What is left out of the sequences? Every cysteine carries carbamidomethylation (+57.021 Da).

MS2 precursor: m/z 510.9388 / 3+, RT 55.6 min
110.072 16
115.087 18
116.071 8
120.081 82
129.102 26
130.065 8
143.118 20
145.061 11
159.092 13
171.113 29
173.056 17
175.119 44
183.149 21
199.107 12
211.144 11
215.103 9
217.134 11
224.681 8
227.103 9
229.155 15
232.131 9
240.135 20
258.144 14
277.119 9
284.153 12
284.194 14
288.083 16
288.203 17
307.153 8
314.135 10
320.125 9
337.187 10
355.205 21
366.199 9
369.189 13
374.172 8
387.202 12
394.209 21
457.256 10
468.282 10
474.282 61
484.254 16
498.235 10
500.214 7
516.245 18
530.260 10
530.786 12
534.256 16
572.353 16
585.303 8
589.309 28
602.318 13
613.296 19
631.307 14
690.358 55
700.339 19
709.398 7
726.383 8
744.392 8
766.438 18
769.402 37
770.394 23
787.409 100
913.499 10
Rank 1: EKFEPLPTDWLR - 0.99
Formula: C72H107N17O20; Bond coverage: 9 of 11; Order not shown by the fragments: E1-K2, F3-E4
Peak identities:
175.119	y1+
288.203	y2+
474.282	y3+
589.309	y4+
690.358	y5+
787.409	y6+
394.209	y6++
258.144	b2+
534.256	b4+
631.307	b5+
744.392	b6+
457.256	y3-NH3+
769.402	y6-H2O+
240.135	b2-H2O+
387.202	b3-H2O+
516.245	b4-H2O+
613.296	b5-H2O+
307.153	b5-H2O++
726.383	b6-H2O+
171.113	PT-CO internal
183.149	PL-CO internal
199.107	PT internal
211.144	PL internal
227.103	EP internal
277.119	FE internal
314.135	PTD internal
374.172	FEP internal
500.214	PTDW internal
120.081	immonium F
159.092	immonium W

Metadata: organism=Streptomyces peucetius subsp. caesius. Digestion of the proteins employed trypsin. Mass spectrometer: Q Exactive HF. Fragmentation method: HCD.